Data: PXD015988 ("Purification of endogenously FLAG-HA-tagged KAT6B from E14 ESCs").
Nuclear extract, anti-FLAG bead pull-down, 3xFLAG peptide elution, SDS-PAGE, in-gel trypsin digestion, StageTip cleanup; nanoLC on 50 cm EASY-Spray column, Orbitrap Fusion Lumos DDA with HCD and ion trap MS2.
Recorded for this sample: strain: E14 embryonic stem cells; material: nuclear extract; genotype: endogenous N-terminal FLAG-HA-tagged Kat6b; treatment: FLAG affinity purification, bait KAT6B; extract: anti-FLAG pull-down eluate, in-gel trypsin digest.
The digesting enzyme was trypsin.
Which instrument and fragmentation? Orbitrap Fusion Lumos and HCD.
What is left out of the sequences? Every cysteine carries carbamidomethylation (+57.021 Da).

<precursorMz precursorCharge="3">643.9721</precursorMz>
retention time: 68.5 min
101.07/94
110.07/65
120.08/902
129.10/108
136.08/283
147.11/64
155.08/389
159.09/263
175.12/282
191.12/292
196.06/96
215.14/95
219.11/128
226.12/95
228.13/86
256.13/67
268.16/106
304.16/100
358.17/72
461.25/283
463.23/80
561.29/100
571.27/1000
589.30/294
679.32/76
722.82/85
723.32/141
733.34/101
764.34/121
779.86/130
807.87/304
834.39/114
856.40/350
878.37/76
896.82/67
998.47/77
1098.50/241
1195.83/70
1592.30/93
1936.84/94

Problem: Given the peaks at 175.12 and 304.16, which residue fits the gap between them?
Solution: The difference is 129.04, which corresponds to glutamate (E), residue mass 129.04.

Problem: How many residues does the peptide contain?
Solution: 17 residues in total.

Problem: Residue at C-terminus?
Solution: It is arginine (R).

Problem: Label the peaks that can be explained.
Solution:
ion	m/z
y1	175.12
y2	304.16
y4	561.29
y7	834.39
y9	1098.50
y11++	679.32
y12++	722.82
y14++	807.87
y15++	856.40
y15+++	571.27
b2	219.11
b7	733.34
y6-H2O++	358.17
a2	191.12
int PG	155.08
int APG	226.12
int PGL	268.16
imm(F)	120.08
imm(Y)	136.08
y12++ 13C	723.32

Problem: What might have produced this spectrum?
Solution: FAPGLSCVTYTGDKEER - 99%